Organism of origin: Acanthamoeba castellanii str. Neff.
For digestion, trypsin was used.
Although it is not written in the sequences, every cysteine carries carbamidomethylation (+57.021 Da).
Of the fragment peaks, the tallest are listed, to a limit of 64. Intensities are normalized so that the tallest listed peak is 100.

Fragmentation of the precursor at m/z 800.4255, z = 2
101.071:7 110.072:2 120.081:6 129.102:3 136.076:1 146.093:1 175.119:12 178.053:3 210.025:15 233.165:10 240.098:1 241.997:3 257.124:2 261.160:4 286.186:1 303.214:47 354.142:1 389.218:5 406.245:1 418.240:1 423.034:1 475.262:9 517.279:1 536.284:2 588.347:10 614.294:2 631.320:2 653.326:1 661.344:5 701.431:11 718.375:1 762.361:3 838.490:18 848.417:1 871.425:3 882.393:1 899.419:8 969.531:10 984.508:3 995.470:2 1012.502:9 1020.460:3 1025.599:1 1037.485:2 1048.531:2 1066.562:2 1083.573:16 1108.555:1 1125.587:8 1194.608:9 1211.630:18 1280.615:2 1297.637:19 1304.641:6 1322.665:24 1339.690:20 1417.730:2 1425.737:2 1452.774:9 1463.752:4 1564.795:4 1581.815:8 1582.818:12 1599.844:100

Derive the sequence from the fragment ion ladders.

The precursor sits at m/z 800.4255 with charge 2+, so the neutral mass is 1598.836 Da.

y series read C-terminus first; origin at water plus a proton (19.018):
y1 175.119: +156.101 = R
y2 303.214: +128.095 = K
y3 418.240: +115.026 = D
y4 475.262: +57.022 = G
y5 588.347: +113.085 = L/I
y6 701.431: +113.084 = L/I
y7 838.490: +137.059 = H
y8 969.531: +131.041 = M
y9 1083.573: +114.042 = N
y10 1211.630: +128.057 = Q
y11 1339.690: +128.060 = Q
y12 1452.774: +113.084 = L/I
MH+ exceeds the last y ion by 147.07, corresponding to F

b ions read from the N-terminal end; the starting point is a proton (1.007):
b2 261.160: +260.153 = a gap that could be F + L/I
b3 389.218: +128.058 = Q
b4 517.279: +128.061 = Q
b5 631.320: +114.041 = N
b6 762.361: +131.041 = M
b7 899.419: +137.058 = H
b8 1012.502: +113.083 = L/I
b9 1125.587: +113.085 = L/I
b11 1297.637: +172.050 = a gap that could be D + G
b12 1425.737: +128.100 = K
Gap between the last b ion and the whole peptide (MH+, less water): 156.10 = R

Match = FLQQNMHLLGDKR, mass (calc.) = 1598.835 Da. Telling L from I takes more than these masses.

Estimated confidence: 99%
Fragment ions:
immonium Q	101.071
immonium H	110.072
immonium F	120.081
y1	175.119
a2	233.165
QQ internal	257.124
b2	261.160
y2-17	286.186
y2	303.214
b3	389.218
y3	418.240
y4	475.262
b4	517.279
y5	588.347
b5-17	614.294
b5	631.320
y11-18^2+	661.344
y6	701.431
y12-17^2+	718.375
b6	762.361
y7	838.490
a7	871.425
b7-17	882.393
b7	899.419
y8	969.531
a8	984.508
b8-17	995.470
b8	1012.502
y9	1083.573
b9-17	1108.555
b9	1125.587
y10-17	1194.608
y10	1211.630
b11-17	1280.615
b11	1297.637
y11-17	1322.665
y11	1339.690
b12	1425.737
y12	1452.774
precursor	1599.844